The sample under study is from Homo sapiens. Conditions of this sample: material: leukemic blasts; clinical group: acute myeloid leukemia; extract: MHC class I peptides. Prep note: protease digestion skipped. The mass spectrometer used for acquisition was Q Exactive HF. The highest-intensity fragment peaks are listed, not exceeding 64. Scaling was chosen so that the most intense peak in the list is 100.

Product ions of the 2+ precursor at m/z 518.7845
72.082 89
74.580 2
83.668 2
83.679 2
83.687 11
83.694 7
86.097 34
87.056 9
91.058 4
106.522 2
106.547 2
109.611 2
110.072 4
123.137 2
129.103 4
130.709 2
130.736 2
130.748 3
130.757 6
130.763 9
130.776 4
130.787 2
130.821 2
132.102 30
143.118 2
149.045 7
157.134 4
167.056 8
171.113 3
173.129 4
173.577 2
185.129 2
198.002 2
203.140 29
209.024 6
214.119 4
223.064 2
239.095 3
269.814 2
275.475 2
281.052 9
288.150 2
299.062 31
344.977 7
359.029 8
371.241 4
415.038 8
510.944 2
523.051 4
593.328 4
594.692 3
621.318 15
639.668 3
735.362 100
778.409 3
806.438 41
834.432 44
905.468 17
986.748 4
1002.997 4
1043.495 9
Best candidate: MRYAVNVAL (prob. 0.99)
Molecular formula: C46H77N13O12S; Calculated monoisotopic mass: 1035.5535 Da; Precursor error: +0.9 ppm; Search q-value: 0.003
Labelled peaks: 132.10 y1; 203.14 y2; 288.15 b2; 621.32 b5; 735.36 b6; 834.43 b7; 905.47 b8; 185.13 y2-H2O; 593.33 a5; 806.44 a7; 143.12 int(AV-CO); 171.11 int(AV); 214.12 int(VN); 72.08 imm. V; 86.10 imm. L/I; 87.06 imm. N